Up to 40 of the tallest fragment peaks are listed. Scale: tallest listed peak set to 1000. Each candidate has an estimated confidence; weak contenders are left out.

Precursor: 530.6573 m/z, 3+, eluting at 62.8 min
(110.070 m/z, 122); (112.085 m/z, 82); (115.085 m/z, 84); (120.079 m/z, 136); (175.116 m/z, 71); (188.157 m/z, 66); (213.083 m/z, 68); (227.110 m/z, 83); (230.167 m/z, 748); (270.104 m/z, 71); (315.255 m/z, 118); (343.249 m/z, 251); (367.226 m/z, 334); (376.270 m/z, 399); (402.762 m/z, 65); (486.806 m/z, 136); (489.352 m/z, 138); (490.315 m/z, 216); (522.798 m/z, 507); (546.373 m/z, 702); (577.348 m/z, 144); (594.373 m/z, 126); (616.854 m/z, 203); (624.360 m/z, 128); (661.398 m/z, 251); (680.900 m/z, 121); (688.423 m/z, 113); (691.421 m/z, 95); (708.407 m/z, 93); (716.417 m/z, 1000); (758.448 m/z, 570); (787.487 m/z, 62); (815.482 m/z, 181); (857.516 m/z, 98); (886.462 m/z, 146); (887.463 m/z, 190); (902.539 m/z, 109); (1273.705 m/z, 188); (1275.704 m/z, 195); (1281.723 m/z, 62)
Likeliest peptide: (tmt)-LFSRVPN(deam)GLK(tmt) - almost certain
PTMs: a TMT 6/10/11-plex tag on the N-terminus, deamidation on N7 and a TMT 6/10/11-plex tag on K10
Monoisotopic mass: 1588.9707 Da
Precursor mass error: -12.9 ppm
Intensity explained: 72%
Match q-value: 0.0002
Precursor neutral mass: 1588.950 Da
Order taken from the database: none
What each peak is: b_4-NH3 at 716.417 | cleaved tag at 230.167 | y_3 at 546.373 | y_5 at 758.448 | b_7++ at 522.798 | y_1 at 376.270 | b_4++ at 367.226 | b_1 at 343.249 | y_4 at 661.398 | b_2 at 490.315 | b_5-NH3 at 815.482 | b_3 at 577.348 | y_2 at 489.352 | immonium F at 120.079 | y_9++ at 624.360 | a_1 at 315.255 | y_6 at 857.516 | immonium R-NH3 at 112.085 | int(PN(deam)G) at 270.104 | int(PN(deam)) at 213.083

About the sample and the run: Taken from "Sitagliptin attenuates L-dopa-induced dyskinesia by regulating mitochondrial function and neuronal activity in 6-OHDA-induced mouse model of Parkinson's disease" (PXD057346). The sample originates from Mus musculus. Conditions of this sample: run type: fraction series; material: striatum; mixed conditions: vehicle + L-dopa and sitagliptin + L-dopa; fraction: fraction 01. Protein cleavage by trypsin. Instrument: Orbitrap Exploris 240, HCD.